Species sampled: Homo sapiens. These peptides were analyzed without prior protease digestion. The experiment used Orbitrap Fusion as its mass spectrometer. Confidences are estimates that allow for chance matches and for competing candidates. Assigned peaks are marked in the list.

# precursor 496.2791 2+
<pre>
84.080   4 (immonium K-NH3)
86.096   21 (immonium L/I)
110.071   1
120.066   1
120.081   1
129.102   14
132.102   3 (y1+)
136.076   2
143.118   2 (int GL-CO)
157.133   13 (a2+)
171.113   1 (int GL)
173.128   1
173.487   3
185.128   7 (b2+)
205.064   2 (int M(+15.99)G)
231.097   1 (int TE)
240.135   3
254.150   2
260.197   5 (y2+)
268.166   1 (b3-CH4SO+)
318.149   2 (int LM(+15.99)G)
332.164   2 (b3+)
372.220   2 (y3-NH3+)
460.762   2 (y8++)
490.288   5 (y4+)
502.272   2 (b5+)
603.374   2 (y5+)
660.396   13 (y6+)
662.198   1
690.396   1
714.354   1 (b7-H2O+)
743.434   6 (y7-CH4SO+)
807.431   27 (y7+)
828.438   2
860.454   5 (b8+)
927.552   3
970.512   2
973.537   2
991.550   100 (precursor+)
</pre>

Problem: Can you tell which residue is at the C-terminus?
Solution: That is leucine or isoleucine (L/I).

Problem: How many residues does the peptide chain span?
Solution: A total of 9 residues.

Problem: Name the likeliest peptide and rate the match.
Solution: ALM(+15.99)GLTEKL
Est. probability: 0.99
Alternative assignments: none close

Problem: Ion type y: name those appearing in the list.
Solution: y1, y2, y4, y5, y6, y7 and y8.

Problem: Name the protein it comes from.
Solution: Plasma membrane ascorbate-dependent reductase CYBRD1 (CYBRD1, Q53TN4), residues 174 to 182.

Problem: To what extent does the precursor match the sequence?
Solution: The m/z should be 496.2783 in theory, so the error is +1.7 ppm.

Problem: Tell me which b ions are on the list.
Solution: b2, b3, b5 and b8.